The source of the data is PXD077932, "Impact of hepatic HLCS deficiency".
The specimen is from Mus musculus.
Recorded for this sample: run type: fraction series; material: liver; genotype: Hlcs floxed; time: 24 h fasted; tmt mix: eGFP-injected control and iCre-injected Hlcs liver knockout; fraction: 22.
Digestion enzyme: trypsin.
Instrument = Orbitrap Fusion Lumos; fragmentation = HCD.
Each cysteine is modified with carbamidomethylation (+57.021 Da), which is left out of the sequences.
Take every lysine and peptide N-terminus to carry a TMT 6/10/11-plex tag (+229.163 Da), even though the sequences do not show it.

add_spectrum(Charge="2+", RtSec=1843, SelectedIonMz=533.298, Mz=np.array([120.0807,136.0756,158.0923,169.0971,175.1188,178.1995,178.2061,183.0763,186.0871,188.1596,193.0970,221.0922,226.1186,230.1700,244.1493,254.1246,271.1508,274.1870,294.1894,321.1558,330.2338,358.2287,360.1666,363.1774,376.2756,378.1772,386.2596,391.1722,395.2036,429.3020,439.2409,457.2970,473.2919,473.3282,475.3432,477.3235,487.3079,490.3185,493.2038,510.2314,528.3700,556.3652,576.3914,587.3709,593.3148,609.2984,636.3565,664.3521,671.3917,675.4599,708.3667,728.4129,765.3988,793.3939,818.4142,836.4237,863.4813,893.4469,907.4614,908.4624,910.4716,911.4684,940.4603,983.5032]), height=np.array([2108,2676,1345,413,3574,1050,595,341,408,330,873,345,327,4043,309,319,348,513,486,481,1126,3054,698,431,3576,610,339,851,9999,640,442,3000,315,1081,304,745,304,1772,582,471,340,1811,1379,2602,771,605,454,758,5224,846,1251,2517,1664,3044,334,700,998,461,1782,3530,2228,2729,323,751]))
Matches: {"QVVN[Deamidated]GYR": "99%"}
Modified residues: deamidation on N4
Molecular formula: C44[13C]4H77N12[15N]O14
Bond coverage: 6 of 6
Protein match: Procathepsin L (Ctsl, P06797)
Protein positions: 90-96
Measured neutral mass: 1064.581 Da
Assignments: 175.1188 = y1+ +R | 395.2036 = y3+ +GY | 510.2314 = y4+ +N[Deamidated] | 609.2984 = y5+ +V | 708.3667 = y6+ +V | 358.2287 = b1+ +Q | 457.2970 = b2+ +V | 556.3652 = b3+ +V | 671.3917 = b4+ +N[Deamidated] | 728.4129 = b5+ +G | 158.0923 = y1-NH3+ | 321.1558 = y2-NH3+ | 378.1772 = y3-NH3+ | 493.2038 = y4-NH3+ | 330.2338 = a1+ | 429.3020 = a2+ | 528.3700 = a3+ | 193.0970 = int(GY-CO) | 221.0922 = int(GY) | 136.0756 = Y immonium | 230.1700 = cleaved tag